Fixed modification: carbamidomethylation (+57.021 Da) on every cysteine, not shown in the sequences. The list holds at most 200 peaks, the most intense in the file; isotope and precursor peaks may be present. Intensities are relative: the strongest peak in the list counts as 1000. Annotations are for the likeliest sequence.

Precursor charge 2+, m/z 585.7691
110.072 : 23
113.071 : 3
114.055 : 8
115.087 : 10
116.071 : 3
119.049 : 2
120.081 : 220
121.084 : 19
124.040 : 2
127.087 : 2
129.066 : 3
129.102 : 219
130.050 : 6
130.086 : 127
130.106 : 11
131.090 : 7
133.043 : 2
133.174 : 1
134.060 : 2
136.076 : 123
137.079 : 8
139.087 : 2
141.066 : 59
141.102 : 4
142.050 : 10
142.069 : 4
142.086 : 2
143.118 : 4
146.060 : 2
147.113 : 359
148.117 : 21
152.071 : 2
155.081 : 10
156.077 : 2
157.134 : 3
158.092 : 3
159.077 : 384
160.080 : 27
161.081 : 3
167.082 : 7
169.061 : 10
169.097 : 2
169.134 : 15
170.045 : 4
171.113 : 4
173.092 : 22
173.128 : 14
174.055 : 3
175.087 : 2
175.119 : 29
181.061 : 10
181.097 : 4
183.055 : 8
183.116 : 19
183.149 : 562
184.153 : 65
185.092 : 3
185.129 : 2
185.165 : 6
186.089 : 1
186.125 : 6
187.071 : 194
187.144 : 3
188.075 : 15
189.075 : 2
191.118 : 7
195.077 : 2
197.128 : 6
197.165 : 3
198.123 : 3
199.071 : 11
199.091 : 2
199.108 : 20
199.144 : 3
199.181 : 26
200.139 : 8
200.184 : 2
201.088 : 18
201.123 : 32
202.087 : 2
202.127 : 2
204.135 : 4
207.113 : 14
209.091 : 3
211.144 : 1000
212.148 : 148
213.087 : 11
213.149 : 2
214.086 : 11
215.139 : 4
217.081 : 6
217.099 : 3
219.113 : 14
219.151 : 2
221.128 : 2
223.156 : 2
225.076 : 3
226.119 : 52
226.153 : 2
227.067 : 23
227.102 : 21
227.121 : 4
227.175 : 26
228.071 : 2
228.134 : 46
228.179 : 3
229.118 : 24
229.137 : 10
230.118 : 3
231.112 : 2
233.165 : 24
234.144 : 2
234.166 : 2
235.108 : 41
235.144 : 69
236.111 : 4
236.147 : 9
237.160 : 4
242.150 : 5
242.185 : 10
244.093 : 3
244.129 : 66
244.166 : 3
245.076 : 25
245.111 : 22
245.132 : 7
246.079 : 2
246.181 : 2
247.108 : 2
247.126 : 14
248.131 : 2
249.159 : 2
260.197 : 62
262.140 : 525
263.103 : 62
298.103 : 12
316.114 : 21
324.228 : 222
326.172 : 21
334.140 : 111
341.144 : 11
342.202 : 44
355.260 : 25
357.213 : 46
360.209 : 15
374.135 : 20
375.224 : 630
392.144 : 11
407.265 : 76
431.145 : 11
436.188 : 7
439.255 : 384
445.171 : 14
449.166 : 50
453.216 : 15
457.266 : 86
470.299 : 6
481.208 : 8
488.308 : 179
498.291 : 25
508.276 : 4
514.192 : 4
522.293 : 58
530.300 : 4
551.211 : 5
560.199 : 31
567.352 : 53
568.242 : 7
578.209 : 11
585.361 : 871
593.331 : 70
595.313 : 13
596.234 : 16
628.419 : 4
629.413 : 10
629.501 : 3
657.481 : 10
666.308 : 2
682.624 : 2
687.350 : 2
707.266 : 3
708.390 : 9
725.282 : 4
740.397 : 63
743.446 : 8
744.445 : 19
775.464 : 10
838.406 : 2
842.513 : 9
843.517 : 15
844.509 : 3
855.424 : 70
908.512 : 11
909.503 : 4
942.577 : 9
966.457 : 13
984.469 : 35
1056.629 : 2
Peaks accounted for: 147.113 y1, 260.197 y2, 407.265 y3, 522.293 y4, 593.331 y5, 740.397 y6, 855.424 y7, 984.469 y8, 187.071 b2, 316.114 b3, 431.145 b4, 578.209 b5, 129.102 y1-H2O, 130.086 y1-NH3, 242.185 y2-H2O, 838.406 y7-NH3, 966.457 y8-H2O, 169.061 b2-H2O, 298.103 b3-H2O, 560.199 b5-H2O, 159.077 a2, 334.140 int. DFA, 374.135 int. EDF-H2O, 392.144 int. EDF, 449.166 int. DFAD, 481.208 int. FADF, 120.081 imm(F), 121.084 imm(F) iso1, 130.106 y1-H2O iso1, 131.090 y1-NH3 iso1, 148.117 y1 iso1, 160.080 a2 iso1, 161.081 a2 iso2, 188.075 b2 iso1
Best hit: DAEDFADFLK
Estimated probability: 99%
Competing matches: none in contention
Formula: C53H75N11O19
Theoretical neutral mass: 1169.5241 Da
Precursor error: -0.4 ppm
Taxon: Spodoptera frugiperda
Order taken from the database: D1-A2

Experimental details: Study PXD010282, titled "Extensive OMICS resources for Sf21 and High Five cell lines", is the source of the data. The study covers Spodoptera frugiperda and Trichoplusia ni. Recorded for this sample: strain: Sf21; material: cells; extract: tryptic peptides, high pH reversed-phase prefractionated; method: MaxQuant Andromeda peak list, HCD FTMS. Proteolysis: trypsin. Where isotope peaks gave a fragment's charge, it was converted to its singly charged m/z.